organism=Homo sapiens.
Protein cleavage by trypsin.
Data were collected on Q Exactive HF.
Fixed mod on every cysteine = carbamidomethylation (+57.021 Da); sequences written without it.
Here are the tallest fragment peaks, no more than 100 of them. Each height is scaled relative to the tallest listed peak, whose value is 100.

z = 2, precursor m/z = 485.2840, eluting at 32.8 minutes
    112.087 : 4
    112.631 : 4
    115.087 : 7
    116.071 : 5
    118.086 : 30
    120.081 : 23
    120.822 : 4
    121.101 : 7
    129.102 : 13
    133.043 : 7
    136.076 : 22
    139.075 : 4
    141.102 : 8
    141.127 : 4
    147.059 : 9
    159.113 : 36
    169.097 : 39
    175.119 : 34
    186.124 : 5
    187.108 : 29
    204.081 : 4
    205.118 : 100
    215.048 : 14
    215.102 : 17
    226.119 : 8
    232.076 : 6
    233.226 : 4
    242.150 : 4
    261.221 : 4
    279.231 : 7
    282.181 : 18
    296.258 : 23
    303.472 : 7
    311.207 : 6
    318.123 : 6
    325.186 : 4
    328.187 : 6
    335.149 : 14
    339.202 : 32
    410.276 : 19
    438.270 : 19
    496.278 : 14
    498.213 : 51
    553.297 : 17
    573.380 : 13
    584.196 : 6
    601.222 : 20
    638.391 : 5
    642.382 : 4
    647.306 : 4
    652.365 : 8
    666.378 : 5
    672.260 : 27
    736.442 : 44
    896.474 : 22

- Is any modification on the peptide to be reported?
  Nope.

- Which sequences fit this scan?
  VDIPALGVSV
How sure: confident, 99%

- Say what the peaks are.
  205.118 [y2+], 339.202 [internal PALG], 118.086 [y1+], 187.108 [a2+], 438.270 [internal PALGV], 282.181 [internal IPA], 215.102 [b2+], 496.278 [b5+], 328.187 [b3+], 638.391 [a7+], 666.378 [b7+], 242.150 [internal ALG], 642.382 [y7+]

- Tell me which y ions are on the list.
  y1, y2 and y7.

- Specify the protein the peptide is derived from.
  Mucin-5B (MUC5B, Q9HC84), residues 5188 to 5197.

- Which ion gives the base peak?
  The annotation at m/z 205.118 is y2+, which stands for the last 2 residues (SV), charge 1+.